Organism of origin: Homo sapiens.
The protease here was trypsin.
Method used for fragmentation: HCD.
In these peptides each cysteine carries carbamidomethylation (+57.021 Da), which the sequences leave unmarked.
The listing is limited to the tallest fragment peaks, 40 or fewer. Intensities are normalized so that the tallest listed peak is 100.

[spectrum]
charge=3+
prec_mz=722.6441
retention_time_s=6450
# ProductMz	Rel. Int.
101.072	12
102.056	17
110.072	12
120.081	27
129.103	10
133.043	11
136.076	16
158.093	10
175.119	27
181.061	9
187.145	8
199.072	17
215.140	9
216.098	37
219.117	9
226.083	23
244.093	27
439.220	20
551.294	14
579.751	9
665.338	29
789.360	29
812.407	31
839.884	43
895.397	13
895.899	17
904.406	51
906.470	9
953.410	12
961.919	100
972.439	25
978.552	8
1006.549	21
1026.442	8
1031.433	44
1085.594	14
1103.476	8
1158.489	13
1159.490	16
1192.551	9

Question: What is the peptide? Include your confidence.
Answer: NEDQ[Deamidated]TGRFNMCFNYNVR - 99%

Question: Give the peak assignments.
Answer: y1 = 175.119 | y4 = 551.294 | y5 = 665.338 | y6 = 812.407 | y7 = 972.439 | y8 = 1103.476 | y12^2+ = 789.360 | y13^2+ = 839.884 | y14^2+ = 904.406 | y15^2+ = 961.919 | y16^2+ = 1026.442 | b2 = 244.093 | y1-NH3 = 158.093 | y14-H2O^2+ = 895.397 | y14-NH3^2+ = 895.899 | y15-NH3^2+ = 953.410 | b2-H2O = 226.083 | a2 = 216.098 | imm. E = 102.056 | imm. F = 120.081 | imm. C(cam) = 133.043 | imm. Y = 136.076

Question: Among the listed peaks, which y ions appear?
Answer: y1, y4, y5, y6, y7, y8, y12, y13, y14, y15 and y16.

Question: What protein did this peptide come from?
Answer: Mucin-5B (MUC5B, Q9HC84), residues 1859 to 1875.